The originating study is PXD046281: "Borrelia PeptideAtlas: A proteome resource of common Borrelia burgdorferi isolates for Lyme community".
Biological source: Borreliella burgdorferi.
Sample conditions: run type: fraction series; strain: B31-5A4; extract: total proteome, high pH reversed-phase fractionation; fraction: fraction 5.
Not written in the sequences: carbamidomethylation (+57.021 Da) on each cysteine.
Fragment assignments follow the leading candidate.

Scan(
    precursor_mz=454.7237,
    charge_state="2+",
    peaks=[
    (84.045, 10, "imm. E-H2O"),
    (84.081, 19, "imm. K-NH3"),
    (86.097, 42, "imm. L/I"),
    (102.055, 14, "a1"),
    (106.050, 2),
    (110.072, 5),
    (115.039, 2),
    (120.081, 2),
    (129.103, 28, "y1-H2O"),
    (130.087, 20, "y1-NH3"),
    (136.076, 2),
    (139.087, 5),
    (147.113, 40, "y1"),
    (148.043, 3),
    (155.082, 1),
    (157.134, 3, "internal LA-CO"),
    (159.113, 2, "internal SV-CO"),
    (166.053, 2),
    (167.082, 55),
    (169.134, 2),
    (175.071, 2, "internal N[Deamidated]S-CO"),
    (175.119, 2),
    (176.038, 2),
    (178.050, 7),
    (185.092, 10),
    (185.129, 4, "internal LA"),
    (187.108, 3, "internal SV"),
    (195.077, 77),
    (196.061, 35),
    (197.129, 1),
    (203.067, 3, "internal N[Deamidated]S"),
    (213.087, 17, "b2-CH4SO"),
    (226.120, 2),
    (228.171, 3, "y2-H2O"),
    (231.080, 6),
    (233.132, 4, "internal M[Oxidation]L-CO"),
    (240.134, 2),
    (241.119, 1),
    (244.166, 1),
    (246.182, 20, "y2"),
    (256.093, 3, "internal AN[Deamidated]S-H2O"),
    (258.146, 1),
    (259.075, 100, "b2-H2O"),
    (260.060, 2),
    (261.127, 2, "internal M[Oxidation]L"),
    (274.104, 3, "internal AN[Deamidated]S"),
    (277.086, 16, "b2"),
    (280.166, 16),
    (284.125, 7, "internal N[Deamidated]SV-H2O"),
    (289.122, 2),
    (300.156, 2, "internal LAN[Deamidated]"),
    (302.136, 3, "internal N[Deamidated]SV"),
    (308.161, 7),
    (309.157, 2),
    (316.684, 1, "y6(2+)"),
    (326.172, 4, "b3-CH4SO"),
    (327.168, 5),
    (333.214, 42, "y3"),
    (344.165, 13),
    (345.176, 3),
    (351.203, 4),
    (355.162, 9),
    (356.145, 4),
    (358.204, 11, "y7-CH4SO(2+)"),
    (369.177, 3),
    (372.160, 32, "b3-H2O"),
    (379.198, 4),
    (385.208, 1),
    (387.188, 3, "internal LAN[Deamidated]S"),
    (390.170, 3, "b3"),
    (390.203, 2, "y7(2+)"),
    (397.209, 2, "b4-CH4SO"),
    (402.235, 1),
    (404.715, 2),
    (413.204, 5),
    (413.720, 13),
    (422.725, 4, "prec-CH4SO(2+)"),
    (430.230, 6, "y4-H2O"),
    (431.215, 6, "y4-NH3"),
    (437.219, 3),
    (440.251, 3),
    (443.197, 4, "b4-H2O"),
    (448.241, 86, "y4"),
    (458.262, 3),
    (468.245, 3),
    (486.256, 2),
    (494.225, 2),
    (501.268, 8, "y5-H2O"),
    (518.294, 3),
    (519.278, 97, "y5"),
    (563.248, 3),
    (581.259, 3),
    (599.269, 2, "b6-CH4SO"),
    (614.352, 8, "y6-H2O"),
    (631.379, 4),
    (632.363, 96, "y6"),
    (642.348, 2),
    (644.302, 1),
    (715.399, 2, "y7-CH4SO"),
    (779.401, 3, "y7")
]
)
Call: EM[Oxidation]LAN[Deamidated]SVK
Estimated confidence: 99%
Mods: oxidation on M2 and deamidation on N5 | Molecular formula: C37H65N9O15S | Matched intensity: 69% | Backbone bonds with an ion: 7 of 7 | Precursor neutral mass: 907.433 Da | Stretches of unproven order: none